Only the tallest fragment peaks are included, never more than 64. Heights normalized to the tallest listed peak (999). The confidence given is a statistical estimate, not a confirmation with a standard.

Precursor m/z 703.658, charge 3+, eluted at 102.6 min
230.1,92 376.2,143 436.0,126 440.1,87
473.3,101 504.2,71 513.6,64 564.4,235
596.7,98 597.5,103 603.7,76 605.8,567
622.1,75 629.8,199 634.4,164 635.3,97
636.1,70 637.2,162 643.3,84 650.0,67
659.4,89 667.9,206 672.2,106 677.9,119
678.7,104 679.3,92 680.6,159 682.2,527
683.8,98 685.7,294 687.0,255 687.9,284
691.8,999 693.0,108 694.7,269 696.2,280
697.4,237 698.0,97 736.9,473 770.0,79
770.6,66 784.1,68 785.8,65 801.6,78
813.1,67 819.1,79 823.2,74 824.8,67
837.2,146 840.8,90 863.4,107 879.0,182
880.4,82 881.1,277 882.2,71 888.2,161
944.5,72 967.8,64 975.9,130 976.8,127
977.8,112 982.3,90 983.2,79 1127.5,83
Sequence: [+229.1629]-FPNGYAFTTGSDDATC[+57.0215]R, 0.90
Modified residues: a TMT 6/10/11-plex tag on the N-terminus and carbamidomethylation on C16 | Chemical formula: C88[13C]4H134N23[15N]O31S | Bond coverage: 9 of 16 | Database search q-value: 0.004 | Observed mass: 2107.952 Da | Cleavage: one end was not made by the enzyme
Explained peaks:
230.1,92[n/a] 376.2,143[n/a] 436.0,126[y3] 440.1,87[n/a]
473.3,101[n/a] 504.2,71[n/a] 513.6,64[n/a] 564.4,235[b8++]
596.7,98[n/a] 597.5,103[n/a] 603.7,76[n/a] 605.8,567[b9-H2O++]
622.1,75[y5] 629.8,199[n/a] 634.4,164[n/a] 635.3,97[n/a]
636.1,70[n/a] 637.2,162[n/a] 643.3,84[b10++] 650.0,67[n/a]
659.4,89[n/a] 667.9,206[n/a] 672.2,106[n/a] 677.9,119[n/a]
678.7,104[n/a] 679.3,92[n/a] 680.6,159[n/a] 682.2,527[n/a]
683.8,98[n/a] 685.7,294[n/a] 687.0,255[b11++] 687.9,284[n/a]
691.8,999[n/a] 693.0,108[n/a] 694.7,269[n/a] 696.2,280[n/a]
697.4,237[n/a] 698.0,97[n/a] 736.9,473[y6] 770.0,79[n/a]
770.6,66[n/a] 784.1,68[n/a] 785.8,65[n/a] 801.6,78[b13++]
813.1,67[n/a] 819.1,79[n/a] 823.2,74[n/a] 824.8,67[n/a]
837.2,146[b14++] 840.8,90[n/a] 863.4,107[n/a] 879.0,182[n/a]
880.4,82[n/a] 881.1,277[y8] 882.2,71[y8 isotope] 888.2,161[b15++]
944.5,72[n/a] 967.8,64[b16++] 975.9,130[n/a] 976.8,127[n/a]
977.8,112[n/a] 982.3,90[y9] 983.2,79[n/a] 1127.5,83[b8]

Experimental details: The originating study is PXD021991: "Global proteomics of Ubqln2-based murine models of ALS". Species listed for the study: Homo sapiens and Mus musculus. Recorded for this sample: material: hippocampus; tmt channels: Ubqln2 knockout and wild type littermates mixed; method: TMT10-plex SPS-MS3, Orbitrap Fusion; fraction: 10. Digestion was done with trypsin. Fragmentation type: CID. Fragment tolerance: 0.5 m/z.